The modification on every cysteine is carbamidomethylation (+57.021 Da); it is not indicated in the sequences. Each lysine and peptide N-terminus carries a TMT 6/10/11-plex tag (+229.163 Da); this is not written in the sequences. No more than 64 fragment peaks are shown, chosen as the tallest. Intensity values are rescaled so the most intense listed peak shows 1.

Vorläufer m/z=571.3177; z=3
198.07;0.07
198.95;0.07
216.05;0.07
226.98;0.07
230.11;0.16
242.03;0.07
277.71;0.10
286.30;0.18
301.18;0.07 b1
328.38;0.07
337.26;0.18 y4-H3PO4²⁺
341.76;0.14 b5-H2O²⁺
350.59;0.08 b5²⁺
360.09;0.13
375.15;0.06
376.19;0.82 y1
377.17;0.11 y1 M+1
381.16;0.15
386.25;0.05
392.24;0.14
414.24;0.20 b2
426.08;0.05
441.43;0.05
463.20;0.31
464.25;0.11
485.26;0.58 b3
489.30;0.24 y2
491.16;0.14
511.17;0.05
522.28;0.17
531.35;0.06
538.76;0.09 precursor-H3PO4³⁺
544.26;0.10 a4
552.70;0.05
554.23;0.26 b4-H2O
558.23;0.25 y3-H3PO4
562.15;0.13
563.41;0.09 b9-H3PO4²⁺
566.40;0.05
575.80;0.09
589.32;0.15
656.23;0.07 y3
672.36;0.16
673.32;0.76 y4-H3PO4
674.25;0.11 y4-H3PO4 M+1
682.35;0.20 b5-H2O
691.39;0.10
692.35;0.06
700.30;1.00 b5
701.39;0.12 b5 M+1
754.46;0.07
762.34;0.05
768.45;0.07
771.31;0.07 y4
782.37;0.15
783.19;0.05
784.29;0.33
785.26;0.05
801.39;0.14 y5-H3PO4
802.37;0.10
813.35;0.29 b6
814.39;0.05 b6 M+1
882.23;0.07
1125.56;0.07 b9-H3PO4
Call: ALASQLQDS[Phospho]LK
Reliability: 98%
Competing matches: none
Mods: phosphorylation on S9; Chemical formula: C66[13C]8H129N16[15N]2O25P; Calculated monoisotopic mass: 1710.9323 Da; Mass error: -0.6 ppm; Intensity explained: 60%; Cleavages seen: 9 of 10; Neutral mass: 1710.931 Da

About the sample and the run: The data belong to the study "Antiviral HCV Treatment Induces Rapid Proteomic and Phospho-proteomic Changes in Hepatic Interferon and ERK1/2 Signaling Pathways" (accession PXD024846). Sample from Homo sapiens. The sample: material: liver biopsy; clinical group: chronic hepatitis C virus infection; treatment: before and after direct-acting antiviral therapy mixed in TMT plex. MS/MS acquired on Orbitrap Fusion. Fragments were measured at unit resolution, so match them within 0.5 m/z.